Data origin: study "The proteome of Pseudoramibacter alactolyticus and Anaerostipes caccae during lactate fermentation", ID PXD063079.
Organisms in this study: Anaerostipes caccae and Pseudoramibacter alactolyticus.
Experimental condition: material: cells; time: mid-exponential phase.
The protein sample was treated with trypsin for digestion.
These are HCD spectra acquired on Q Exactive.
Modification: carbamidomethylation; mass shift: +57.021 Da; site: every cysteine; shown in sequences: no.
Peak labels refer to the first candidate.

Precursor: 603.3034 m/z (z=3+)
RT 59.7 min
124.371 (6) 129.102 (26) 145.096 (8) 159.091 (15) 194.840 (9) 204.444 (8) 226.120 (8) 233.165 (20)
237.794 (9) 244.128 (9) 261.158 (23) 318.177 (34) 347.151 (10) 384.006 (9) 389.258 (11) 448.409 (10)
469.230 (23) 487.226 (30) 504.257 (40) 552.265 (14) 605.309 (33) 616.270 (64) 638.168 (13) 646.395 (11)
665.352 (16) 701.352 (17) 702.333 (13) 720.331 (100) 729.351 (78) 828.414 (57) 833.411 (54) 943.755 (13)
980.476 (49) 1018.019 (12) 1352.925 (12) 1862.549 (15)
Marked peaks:
129.102,y1-H2O
159.091,imm(W)
244.128,y2-NH3
261.158,y2
318.177,y3
469.230,PLEE internal
487.226,b4
504.257,y4
552.265,b5-CH4SO
605.309,y5
616.270,b5
665.352,b6-CH4SO
701.352,a6
702.333,y6-H2O
720.331,y6
729.351,b6
828.414,b7
833.411,y7
980.476,y8
Ranked matches:
- M[+15.9949]PLEEIVFLDTWGNK | 99%
Mods: oxidation on M1
Formula: C83H126N18O25S
Calculated mass: 1806.8862 Da
Mass error: +1.2 ppm
Explained intensity: 79%
Backbone bonds with an ion: 10 of 14
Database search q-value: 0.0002
Neutral mass: 1806.888 Da
Order not fixed by the main ion series: M1-E4, N14-K15